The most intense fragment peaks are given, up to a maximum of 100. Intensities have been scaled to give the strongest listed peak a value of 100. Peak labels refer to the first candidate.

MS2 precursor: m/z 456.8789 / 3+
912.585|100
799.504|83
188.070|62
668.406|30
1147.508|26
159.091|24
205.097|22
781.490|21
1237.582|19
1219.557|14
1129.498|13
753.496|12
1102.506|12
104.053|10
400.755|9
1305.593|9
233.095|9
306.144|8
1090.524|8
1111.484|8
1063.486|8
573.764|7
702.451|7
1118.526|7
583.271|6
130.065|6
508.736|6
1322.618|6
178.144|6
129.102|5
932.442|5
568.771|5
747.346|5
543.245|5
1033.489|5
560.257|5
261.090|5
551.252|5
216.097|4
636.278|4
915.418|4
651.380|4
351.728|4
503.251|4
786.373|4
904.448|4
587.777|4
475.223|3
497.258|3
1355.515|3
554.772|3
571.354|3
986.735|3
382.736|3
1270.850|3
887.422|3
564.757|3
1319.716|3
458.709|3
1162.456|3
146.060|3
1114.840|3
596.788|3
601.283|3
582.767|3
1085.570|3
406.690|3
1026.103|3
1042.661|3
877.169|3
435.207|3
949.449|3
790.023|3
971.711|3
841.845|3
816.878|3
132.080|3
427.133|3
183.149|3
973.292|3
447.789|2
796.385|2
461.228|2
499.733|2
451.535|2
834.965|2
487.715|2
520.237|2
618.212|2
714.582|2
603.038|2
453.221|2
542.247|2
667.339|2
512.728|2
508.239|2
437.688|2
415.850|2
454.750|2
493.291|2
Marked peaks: y1 at 205.10; y2 at 306.14; y8 2+ at 497.26; y9 2+ at 554.77; y10 at 1237.58; b2 at 261.09; b6 at 747.35; b8 at 949.45; b8 2+ at 475.22; b9 at 1063.49; b10 2+ at 582.77; y9-H2O at 1090.52; y10-H2O at 1219.56; b10-NH3 at 1147.51; b10-H2O 2+ at 573.76; a2 at 233.10; immonium M at 104.05; immonium W at 159.09
Best hit: MEDRSKTTNTW (prob. 99%)
Chemical formula: C56H89N17O21S
Theoretical neutral mass: 1367.6140 Da
Matched intensity: 23%
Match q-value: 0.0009
Source protein: Fas apoptotic inhibitory molecule 1 (FAIM, Q9NVQ4)
Location: 90-100
Measured neutral mass: 1367.615 Da
Order taken from the database: R4-K6

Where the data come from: Sample source (organism): Homo sapiens. Conditions of this sample: strain: C8166; material: T cell line cells; treatment: HIV-1 IIIB infection; extract: HLA class I-bound peptides (W6/32 immunoprecipitation). No enzymatic digestion preceded the measurement of these peptides. Acquired on Orbitrap Fusion Lumos.